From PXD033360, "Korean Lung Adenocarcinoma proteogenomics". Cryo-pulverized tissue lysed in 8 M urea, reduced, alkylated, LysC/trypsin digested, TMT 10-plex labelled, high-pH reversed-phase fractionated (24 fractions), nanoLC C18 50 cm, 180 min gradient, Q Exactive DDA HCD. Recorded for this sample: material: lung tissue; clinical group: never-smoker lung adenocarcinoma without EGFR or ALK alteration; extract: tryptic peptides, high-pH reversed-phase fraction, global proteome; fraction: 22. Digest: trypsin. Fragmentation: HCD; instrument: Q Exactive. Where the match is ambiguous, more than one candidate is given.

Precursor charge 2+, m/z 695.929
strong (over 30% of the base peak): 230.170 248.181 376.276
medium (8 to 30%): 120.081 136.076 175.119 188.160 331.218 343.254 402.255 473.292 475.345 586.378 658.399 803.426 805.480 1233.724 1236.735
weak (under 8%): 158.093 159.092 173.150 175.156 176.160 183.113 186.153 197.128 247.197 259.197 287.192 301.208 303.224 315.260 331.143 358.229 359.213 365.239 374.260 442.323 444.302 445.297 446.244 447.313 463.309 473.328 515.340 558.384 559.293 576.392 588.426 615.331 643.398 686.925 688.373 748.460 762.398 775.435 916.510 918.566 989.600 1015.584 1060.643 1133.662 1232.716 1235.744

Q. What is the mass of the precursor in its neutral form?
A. The expression (m/z − 1.00728) × 2 evaluates to 1389.843 Da.

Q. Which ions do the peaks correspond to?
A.
376.276  y1 +K(tmt)
475.345  y2 +V
588.426  y3 +L
748.460  y4 +C(cam)
805.480  y5 +G
918.566  y6 +L
989.600  y7 +A
1060.643  y8 +A
331.218  b1 +(tmt)-T
402.255  b2 +A
473.292  b3 +A
586.378  b4 +L
643.398  b5 +G
803.426  b6 +C(cam)
916.510  b7 +L
1015.584  b8 +V
303.224  a1
374.260  a2
445.297  a3
558.384  a4
775.435  a6
686.925  p-H2O^2+
331.143  internal-LGC(cam)
230.170  tag ion

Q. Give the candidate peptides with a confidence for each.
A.
1. (tmt)-TAALGC(cam)LVK(tmt) (0.99)

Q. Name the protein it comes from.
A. Immunoglobulin gamma-1 heavy chain (P0DOX5), residues 141 to 149 (not unique: other genes encoding it, 4).